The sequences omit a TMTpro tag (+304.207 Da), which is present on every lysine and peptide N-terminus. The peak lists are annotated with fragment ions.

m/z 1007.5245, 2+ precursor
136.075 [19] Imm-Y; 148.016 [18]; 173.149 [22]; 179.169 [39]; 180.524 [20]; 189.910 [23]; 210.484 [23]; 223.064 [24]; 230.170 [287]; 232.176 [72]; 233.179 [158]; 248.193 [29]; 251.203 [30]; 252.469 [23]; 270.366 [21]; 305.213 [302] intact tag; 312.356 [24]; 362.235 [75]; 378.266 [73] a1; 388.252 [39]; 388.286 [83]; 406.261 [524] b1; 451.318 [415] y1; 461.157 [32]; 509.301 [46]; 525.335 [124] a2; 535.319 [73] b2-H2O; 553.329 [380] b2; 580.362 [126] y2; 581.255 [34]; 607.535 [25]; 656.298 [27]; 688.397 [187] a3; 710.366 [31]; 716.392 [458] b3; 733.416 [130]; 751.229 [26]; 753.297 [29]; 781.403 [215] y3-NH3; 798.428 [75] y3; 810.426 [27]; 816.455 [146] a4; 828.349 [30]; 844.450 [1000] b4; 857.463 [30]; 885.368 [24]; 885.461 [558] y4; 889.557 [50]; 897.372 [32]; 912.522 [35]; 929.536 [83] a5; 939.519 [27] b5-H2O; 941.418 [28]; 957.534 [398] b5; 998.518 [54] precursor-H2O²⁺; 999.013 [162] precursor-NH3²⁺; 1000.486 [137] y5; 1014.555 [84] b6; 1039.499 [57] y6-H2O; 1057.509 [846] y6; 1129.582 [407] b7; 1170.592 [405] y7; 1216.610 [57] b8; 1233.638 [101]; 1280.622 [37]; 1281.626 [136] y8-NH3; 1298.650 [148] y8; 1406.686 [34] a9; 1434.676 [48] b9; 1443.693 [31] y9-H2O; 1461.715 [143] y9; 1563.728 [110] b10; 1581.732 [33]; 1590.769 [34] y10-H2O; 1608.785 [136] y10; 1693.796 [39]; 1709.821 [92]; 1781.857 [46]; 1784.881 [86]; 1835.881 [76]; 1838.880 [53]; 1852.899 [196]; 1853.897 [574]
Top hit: TFYQIGDSW(diox)EK (confidence 90%)
Elemental formula: C80[13C]14H138N16[15N]4O28; Mass error: +0.2 ppm; Share of listed intensity explained: 73%; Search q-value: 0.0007; Protein match: Fibronectin (Fn1, P11276); Protein positions: 568-578; Species: Mus musculus; Precursor neutral mass: 2013.034 Da; Stretches of unproven order: none

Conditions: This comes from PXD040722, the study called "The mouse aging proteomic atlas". Sample: Mus musculus. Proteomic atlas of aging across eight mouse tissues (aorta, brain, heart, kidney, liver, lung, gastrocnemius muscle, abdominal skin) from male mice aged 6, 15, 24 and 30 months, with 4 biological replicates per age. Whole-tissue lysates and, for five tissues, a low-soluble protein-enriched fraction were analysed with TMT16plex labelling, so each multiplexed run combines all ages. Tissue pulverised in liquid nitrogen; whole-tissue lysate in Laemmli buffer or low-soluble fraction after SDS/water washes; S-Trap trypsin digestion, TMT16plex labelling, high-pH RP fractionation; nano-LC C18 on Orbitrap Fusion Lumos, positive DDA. Experimental condition: strain: C57BL/6J; genotype: wild type; mixed in run: ages 6, 15, 24 and 30 months. Protein digestion was performed with trypsin. Recorded on Orbitrap Fusion Lumos.